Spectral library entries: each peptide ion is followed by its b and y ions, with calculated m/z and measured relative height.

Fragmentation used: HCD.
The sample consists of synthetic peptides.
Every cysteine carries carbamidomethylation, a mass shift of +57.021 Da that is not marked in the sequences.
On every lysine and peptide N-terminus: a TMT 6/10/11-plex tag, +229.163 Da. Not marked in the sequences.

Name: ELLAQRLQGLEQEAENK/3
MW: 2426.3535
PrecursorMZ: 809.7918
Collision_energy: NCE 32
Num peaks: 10
359.213 100 b1
376.276 50 y1
470.793 50 b6^2+
472.297 50 b2
490.319 100 y2
585.381 50 b3
619.361 50 y3
690.398 100 y4
740.938 100 b11^2+
869.488 100 b13^2+

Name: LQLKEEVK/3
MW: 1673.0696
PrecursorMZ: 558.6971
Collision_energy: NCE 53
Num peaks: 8
343.254 98 b1
376.276 50 y1
471.313 100 b2
475.344 21 y2
535.852 3 b5^2+
584.397 18 b3
604.387 12 y3
733.429 12 y4

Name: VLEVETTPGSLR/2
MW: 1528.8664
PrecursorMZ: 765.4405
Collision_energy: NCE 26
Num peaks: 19
175.119 35 y1
288.203 4 y2
329.239 98 b1
442.323 46 b2
529.309 28 y5
571.365 65 b3
630.357 13 y6
670.434 31 b4
731.405 51 y7
799.476 47 b5
860.447 39 y8
900.524 24 b6
959.516 52 y9
1001.572 46 b7
1088.558 43 y10
1155.646 19 b9
1201.642 100 y11
1242.678 8 b10
1355.762 14 b11

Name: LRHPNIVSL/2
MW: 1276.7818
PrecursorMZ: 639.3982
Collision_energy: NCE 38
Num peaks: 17
110.071 3 Imm-H
132.102 3 y1
219.134 10 y2
343.254 2 b1
367.237 3 b4^2+
424.259 100 b5^2+
480.801 66 b6^2+
499.355 11 b2
530.335 41 b7^2+
573.851 14 b8^2+
636.414 7 b3
642.382 2 y6
779.441 2 y7
847.510 6 b5
935.542 2 y8
960.594 3 b6
1059.662 1 b7

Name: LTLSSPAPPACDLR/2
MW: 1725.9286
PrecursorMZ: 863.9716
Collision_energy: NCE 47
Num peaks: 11
175.119 53 y1
288.203 100 y2
343.254 48 b1
403.230 3 y3
444.302 35 b2
557.386 12 b3
563.261 1 y4
644.418 11 b4
731.450 7 b5
828.403 5 y7
996.493 3 y9

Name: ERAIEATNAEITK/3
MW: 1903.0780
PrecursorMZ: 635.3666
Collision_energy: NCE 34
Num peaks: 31
239.165 3 y2^2+
258.161 3 b2^2+
293.679 2 b3^2+
295.707 2 y3^2+
350.221 1 b4^2+
359.213 2 b1
376.276 29 y1
414.742 16 b5^2+
450.261 9 b6^2+
477.323 93 y2
500.785 16 b7^2+
557.806 64 b8^2+
590.407 56 y3
593.325 49 b9^2+
603.332 1 y9^2+
657.846 100 b10^2+
714.388 20 b11^2+
719.450 31 y4
764.912 6 b12^2+
773.444 2 y12^2+
790.487 16 y5
828.478 5 b5
899.515 4 b6
904.530 7 y6
1000.562 4 b7
1005.578 2 y7
1076.615 2 y8
1114.605 5 b8
1185.642 2 b9
1314.685 7 b10
1427.769 1 b11

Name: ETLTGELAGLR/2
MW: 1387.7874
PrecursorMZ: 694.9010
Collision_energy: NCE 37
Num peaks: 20
175.119 69 y1
288.203 3 y2
345.224 9 y3
359.213 50 b1
416.262 9 y4
460.260 34 b2
529.346 41 y5
573.345 28 b3
658.388 3 y6
674.392 25 b4
715.410 19 y7
731.414 25 b5
816.457 31 y8
860.456 100 b6
929.541 25 y9
973.540 31 b7
1030.589 56 y10
1044.578 25 b8
1101.599 34 b9
1214.683 16 b10